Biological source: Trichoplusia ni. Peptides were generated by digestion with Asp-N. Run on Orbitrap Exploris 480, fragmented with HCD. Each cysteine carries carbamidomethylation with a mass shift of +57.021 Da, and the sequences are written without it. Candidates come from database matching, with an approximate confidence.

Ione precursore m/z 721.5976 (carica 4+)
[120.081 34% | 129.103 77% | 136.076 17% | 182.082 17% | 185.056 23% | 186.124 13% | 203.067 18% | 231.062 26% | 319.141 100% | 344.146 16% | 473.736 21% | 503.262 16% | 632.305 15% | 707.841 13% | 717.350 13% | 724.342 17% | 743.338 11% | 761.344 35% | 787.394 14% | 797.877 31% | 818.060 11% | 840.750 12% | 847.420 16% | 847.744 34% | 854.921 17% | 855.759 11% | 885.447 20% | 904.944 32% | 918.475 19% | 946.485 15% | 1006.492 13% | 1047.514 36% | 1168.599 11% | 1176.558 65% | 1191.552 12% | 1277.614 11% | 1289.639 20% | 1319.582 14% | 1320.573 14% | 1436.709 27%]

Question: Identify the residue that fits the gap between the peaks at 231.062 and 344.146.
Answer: For a gap of 113.084, the match is leucine or isoleucine (L/I), with residue mass 113.084.

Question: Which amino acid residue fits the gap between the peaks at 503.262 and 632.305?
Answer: A gap of 129.043 fits glutamate (E), residue mass 129.043.

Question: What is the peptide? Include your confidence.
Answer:
  DDILRFGTEELFKEDEGKEEAIHY (very strong, 99%)

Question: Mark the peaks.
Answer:
120.081  F immonium
136.076  Y immonium
182.082  y1
186.124  internal-GK
203.067  a2
231.062  b2
319.141  y2
344.146  b3
473.736  y8²⁺
503.262  y4
632.305  y5
717.350  prec-NH3⁴⁺
724.342  y12²⁺
743.338  y6-H2O
761.344  y6
797.877  y13²⁺
818.060  b21³⁺
847.420  b14²⁺
855.759  b22³⁺
904.944  b15²⁺
918.475  b8
1047.514  b9
1176.558  b10
1289.639  b11
1319.582  y11
1436.709  b12

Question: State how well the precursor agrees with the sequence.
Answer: +0.1 ppm, based on a calculated m/z of 721.5975.